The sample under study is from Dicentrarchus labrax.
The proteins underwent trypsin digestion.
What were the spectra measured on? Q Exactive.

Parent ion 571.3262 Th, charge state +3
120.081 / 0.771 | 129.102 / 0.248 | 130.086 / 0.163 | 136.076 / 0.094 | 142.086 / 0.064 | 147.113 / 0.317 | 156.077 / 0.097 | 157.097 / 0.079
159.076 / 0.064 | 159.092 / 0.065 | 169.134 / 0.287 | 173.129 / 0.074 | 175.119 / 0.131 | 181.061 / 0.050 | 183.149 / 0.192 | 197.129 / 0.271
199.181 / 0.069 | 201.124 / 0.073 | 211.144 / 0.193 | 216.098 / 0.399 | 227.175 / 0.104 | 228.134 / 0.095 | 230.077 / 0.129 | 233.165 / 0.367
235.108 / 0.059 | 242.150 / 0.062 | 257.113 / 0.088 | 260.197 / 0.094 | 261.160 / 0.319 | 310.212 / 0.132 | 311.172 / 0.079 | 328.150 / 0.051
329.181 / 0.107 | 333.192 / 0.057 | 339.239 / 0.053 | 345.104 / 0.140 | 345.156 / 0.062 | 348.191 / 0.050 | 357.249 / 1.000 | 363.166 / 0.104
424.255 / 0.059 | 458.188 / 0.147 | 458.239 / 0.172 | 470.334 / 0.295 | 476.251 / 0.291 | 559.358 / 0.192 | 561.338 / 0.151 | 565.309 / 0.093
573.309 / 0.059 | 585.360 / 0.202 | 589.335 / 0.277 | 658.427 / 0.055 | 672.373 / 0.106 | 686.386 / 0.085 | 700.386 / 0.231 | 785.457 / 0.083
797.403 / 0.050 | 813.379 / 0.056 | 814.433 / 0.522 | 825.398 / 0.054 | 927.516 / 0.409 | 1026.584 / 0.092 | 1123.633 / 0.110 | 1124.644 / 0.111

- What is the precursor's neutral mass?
  (m/z − 1.00728) × 3 = 1710.957 Da.

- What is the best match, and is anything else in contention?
  LFSQIPVINDDLPLK (very strong)

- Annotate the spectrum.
  Imm-F = 120.081; y1-H2O = 129.102; y1-NH3 = 130.086; y1 = 147.113; PV-CO internal = 169.134; IP-CO internal = 183.149; PV internal = 197.129; IP internal = 211.144; SQ internal = 216.098; IN internal = 228.134; ND internal = 230.077; a2 = 233.165; FS internal = 235.108; QI internal = 242.150; y2 = 260.197; b2 = 261.160; IPV internal = 310.212; SQI-H2O internal = 311.172; SQI internal = 329.181; y3-H2O = 339.239; NDD internal = 345.104; FSQ-H2O internal = 345.156; b3 = 348.191; y3 = 357.249; FSQ internal = 363.166; PVIN internal = 424.255; INDD internal = 458.188; b4-H2O = 458.239; y4 = 470.334; b4 = 476.251; a5 = 561.338; y5 = 585.360; b5 = 589.335; b6 = 686.386; y6 = 700.386; b7 = 785.457; y7-NH3 = 797.403; y7 = 814.433; y8 = 927.516; y9 = 1026.584; y10 = 1123.633; y10 isotope = 1124.644

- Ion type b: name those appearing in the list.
  b2, b3, b4, b5, b6 and b7.

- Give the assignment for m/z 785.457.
  For m/z 785.457, the assignment is b7: the first 7 residues (LFSQIPV), charge 1+.

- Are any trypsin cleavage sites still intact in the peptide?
  Zero.